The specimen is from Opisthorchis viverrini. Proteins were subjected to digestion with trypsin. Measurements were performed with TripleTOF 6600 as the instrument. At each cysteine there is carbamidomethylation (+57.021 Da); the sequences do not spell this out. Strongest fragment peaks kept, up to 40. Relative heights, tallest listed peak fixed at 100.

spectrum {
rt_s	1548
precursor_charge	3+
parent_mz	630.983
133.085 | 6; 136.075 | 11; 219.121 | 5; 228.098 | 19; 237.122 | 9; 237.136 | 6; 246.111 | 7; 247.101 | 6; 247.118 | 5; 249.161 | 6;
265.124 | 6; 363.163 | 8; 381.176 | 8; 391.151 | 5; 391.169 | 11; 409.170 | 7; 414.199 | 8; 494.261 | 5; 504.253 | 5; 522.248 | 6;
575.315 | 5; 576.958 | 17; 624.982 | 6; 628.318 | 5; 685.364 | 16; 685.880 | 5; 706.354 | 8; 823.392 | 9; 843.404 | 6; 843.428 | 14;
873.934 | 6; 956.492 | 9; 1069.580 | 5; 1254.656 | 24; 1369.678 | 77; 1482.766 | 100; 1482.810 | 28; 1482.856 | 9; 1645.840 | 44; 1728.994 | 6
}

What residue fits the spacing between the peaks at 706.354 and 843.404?
Between the peaks lies a gap of 137.050, matching histidine (H), for which the residue mass is 137.059.

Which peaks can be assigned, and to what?
y5 at 575.315, y6 at 706.354, y7 at 843.404, y8 at 956.492, y9 at 1069.580, y11 at 1254.656, y12 at 1369.678, y13 at 1482.766, y14 at 1645.840, y15²⁺ at 873.934, b3 at 246.111, b4 at 409.170, b5 at 522.248, b3-H2O at 228.098, b5-H2O at 504.253, a4 at 381.176, a5 at 494.261, precursor-H2O³⁺ at 624.982, IDGQ internal at 414.199, immonium Y at 136.075

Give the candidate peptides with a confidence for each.
GSTYIDGQLIHMATQQK - 99%

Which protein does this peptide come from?
Trematode PH-like domain-containing protein (T265_08367, A0A074Z9A9), residues 15 to 31.